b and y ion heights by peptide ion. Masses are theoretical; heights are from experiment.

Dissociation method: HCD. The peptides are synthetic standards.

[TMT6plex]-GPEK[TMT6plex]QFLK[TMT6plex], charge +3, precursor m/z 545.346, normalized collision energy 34
287.19[46] (b1)
376.28[69] (y1)
435.78[36] (b4++)
489.36[53] (y2)
499.81[68] (b5++)
513.29[46] (b3)
561.38[85] (y5++)
573.34[82] (b6++)
629.88[51] (b7++)
636.43[50] (y3)
674.42[100] (y7++)
764.49[21] (y4)

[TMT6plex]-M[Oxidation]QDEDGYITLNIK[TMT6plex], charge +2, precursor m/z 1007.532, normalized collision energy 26
376.28[45] (y1)
377.21[5] (b1)
489.36[16] (y2)
603.40[27] (y3)
620.29[35] (b3)
716.49[13] (y4)
749.33[5] (b4)
817.53[29] (y5)
864.36[81] (b5)
930.62[13] (y6)
1084.45[15] (b7)
1150.70[100] (y8)
1197.53[17] (b8)
1265.73[5] (y9)
1298.58[4] (b9)
1394.77[38] (y10)
1411.66[12] (b10)
1509.80[5] (y11)
1525.70[11] (b11)
1637.86[13] (y12)
1638.79[24] (b12)

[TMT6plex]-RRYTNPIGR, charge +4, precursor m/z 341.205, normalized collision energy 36
175.12[56] (y1)
181.46[3] (b2+++)
193.64[2] (b1++)
221.64[5] (y4++)
232.14[100] (y2)
269.50[3] (b4+++)
271.69[6] (b2++)
307.51[3] (b5+++)
345.22[57] (y3)
353.22[3] (b3++)
386.27[4] (b1)
403.75[14] (b4++)
442.28[34] (y4)
460.77[58] (b5++)
657.37[2] (y6)

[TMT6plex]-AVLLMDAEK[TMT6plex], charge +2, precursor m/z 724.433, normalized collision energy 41
301.21[94] (b1)
376.28[61] (y1)
400.28[100] (b2)
505.32[24] (y2)
513.36[92] (b3)
576.36[71] (y3)
626.44[45] (b4)
691.38[28] (y4)
757.48[18] (b5)
822.42[24] (y5)
872.51[47] (b6)
935.51[30] (y6)
943.55[6] (b7)
1048.59[22] (y7)
1147.66[8] (y8)

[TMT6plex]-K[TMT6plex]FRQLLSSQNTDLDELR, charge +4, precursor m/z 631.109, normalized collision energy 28
175.12[11] (y1)
288.20[33] (y2)
415.61[6] (b6+++)
417.25[22] (y3)
431.22[6] (y7++)
444.62[6] (b7+++)
473.63[17] (b8+++)
516.32[78] (b9+++)
532.27[50] (y4)
554.33[100] (b10+++)
588.02[44] (b11+++)
626.36[94] (b12+++)
645.36[56] (y5)
664.05[6] (b13+++)
666.43[17] (b7++)
702.40[11] (b14+++)
709.95[22] (b8++)
745.41[6] (b15+++)
760.38[56] (y6)
773.98[39] (b9++)
831.00[28] (b10++)
861.43[28] (y7)
939.04[11] (b12++)
975.47[22] (y8)

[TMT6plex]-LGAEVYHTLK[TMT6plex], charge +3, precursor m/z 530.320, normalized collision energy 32
343.25[3] (b1)
364.24[30] (y4++)
376.28[38] (y1)
400.28[2] (b2)
445.77[5] (y5++)
471.31[7] (b3)
489.36[61] (y2)
495.30[2] (y6++)
500.28[24] (b7++)
550.80[21] (b8++)
559.82[1] (y7++)
590.41[100] (y3)
600.36[57] (b4)
607.34[4] (b9++)
623.85[2] (y9++)
699.42[73] (b5)
727.47[23] (y4)
862.49[76] (b6)
890.53[5] (y5)

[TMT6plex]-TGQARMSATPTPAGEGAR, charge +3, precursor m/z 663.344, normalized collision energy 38
175.12[58] (y1)
303.18[54] (y3)
329.17[23] (y7++)
331.22[8] (b1)
372.22[27] (b5++)
388.24[8] (b2)
489.24[12] (y5)
516.30[12] (b3)
516.78[12] (b8++)
560.28[12] (y6)
567.30[35] (b9++)
587.34[15] (b4)
657.33[100] (y7)
666.35[38] (b11++)
750.40[12] (b13++)
758.38[12] (y8)
778.91[12] (b14++)
843.43[19] (b15++)
855.43[77] (y9)
907.46[19] (b17++)
956.48[12] (y10)
1114.55[12] (y12)
1133.59[8] (b9)

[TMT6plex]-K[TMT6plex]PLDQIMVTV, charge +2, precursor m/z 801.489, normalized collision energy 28
219.13[6] (y2)
318.20[1] (y3)
449.24[1] (y4)
520.83[8] (b5++)
577.37[30] (b6++)
587.43[8] (b1)
642.89[80] (b7++)
690.39[1] (y6)
692.43[100] (b8++)
742.95[39] (b9++)
912.59[4] (b4)
1015.55[2] (y9)
1040.65[2] (b5)
1153.73[4] (b6)
1284.78[4] (b7)
1383.84[2] (b8)

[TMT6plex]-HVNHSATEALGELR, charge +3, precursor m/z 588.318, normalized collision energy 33
175.12[17] (y1)
288.20[34] (y2)
290.67[6] (b3++)
359.20[51] (b4++)
367.23[14] (b1)
402.72[54] (b5++)
438.24[29] (b6++)
466.30[17] (b2)
474.27[25] (y4)
480.26[11] (y9++)
488.76[15] (b7++)
553.28[37] (b8++)
580.34[51] (b3)
587.35[23] (y5)
588.80[100] (b9++)
592.31[8] (y11++)
645.34[7] (b10++)
658.39[36] (y6)
673.85[4] (b11++)
717.40[16] (b4)
787.43[26] (y7)
804.43[7] (b5)
888.48[45] (y8)
959.52[44] (y9)
1046.55[33] (y10)

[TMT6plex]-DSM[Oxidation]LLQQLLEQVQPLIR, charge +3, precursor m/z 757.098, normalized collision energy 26
175.12[23] (y1)
288.20[7] (y2)
401.29[3] (y3)
491.79[4] (y8++)
498.34[100] (y4)
579.26[9] (b3)
626.40[71] (y5)
668.90[3] (y11++)
692.35[43] (b4)
725.47[41] (y6)
805.43[61] (b5)
853.53[45] (y7)
933.49[32] (b6)
982.57[70] (y8)
1061.55[33] (b7)
1095.65[55] (y9)
1174.63[23] (b8)
1208.74[17] (y10)
1287.72[13] (b9)
1336.79[6] (y11)
1416.76[10] (b10)